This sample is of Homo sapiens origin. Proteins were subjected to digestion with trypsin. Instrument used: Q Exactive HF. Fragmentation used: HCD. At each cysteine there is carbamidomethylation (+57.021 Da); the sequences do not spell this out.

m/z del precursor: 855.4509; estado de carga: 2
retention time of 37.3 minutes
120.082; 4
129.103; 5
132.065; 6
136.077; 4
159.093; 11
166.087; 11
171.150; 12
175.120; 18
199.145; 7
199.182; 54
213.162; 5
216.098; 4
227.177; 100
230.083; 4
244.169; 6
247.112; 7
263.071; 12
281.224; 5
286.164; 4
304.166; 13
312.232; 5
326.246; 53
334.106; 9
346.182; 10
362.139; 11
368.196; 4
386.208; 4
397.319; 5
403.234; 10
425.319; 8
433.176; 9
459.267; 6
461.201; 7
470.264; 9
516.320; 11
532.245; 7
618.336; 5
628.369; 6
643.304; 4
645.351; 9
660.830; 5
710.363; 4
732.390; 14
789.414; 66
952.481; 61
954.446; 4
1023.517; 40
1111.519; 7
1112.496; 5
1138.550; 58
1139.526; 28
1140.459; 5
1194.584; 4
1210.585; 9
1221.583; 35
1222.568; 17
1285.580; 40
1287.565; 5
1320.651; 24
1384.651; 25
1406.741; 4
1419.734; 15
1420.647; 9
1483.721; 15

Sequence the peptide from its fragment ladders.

Precursor m/z 855.4509 at 2+ works out to 1708.887 Da neutral mass.

y ions: C-terminus first, starting mass water plus a proton (19.018):
y1 175.120: +156.102 = R
y2 304.166: +129.046 = E
y3 403.234: +99.068 = V
y4 516.320: +113.086 = L/I
y5 645.351: +129.031 = E
y6 732.390: +87.039 = S
y7 789.414: +57.024 = G
y8 952.481: +163.067 = Y
y9 1023.517: +71.036 = A
y10 1138.550: +115.033 = D
y11 1285.580: +147.030 = M(+15.99)
y12 1384.651: +99.071 = V
y13 1483.721: +99.070 = V
Delta mass, final y ion to intact peptide (MH+): 226.17 = possibly L/I + L/I

b ions: N-terminus first, starting mass one proton (1.007):
b2 227.177: +226.170 = possibly L/I + L/I
b3 326.246: +99.069 = V
b4 425.319: +99.073 = V
b(n) 1194.584: +769.265 = a gap, left open
b(n) 1406.741: +212.157 = a gap, perhaps L/I + V
From the last b ion up to MH+ less water: 285.14 = a gap, perhaps E + R, or V + W

What the steps support is <226.170>VVM[Oxidation]DAYGSELVER; they leave the rest open. I and L are not distinguished.

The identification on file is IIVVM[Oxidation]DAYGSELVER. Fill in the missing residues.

226.170: II, 226.168 by calculation
Total: 1708.871 Da calculated, 1708.887 Da from the precursor.

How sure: secure
Ions assigned: y1 +R at 175.120, y2 +E at 304.166, y3 +V at 403.234, y4 +L at 516.320, y5 +E at 645.351, y6 +S at 732.390, y7 +G at 789.414, y8 +Y at 952.481, y9 +A at 1023.517, y10 +D at 1138.550, y11 +M[Oxidation] at 1285.580, y11^2+ at 643.304, y12 +V at 1384.651, y13 +V at 1483.721, b2 +II at 227.177, b3 +V at 326.246, b4 +V at 425.319, b11 at 1194.584, b13 +LV at 1406.741, y3-17 at 386.208, y11-64 at 1221.583, y12-64 at 1320.651, a2 at 199.182, a4 at 397.319, internal-VV-28 at 171.150, internal-VV at 199.145, internal-IV at 213.162, internal-VM[Oxidation] at 247.112, internal-M[Oxidation]D at 263.071, internal-IVV at 312.232, internal-VVM[Oxidation] at 346.182, internal-VM[Oxidation]D at 362.139, internal-VM[Oxidation]DA at 433.176, internal-IVVM[Oxidation] at 459.267, Imm-Y at 136.077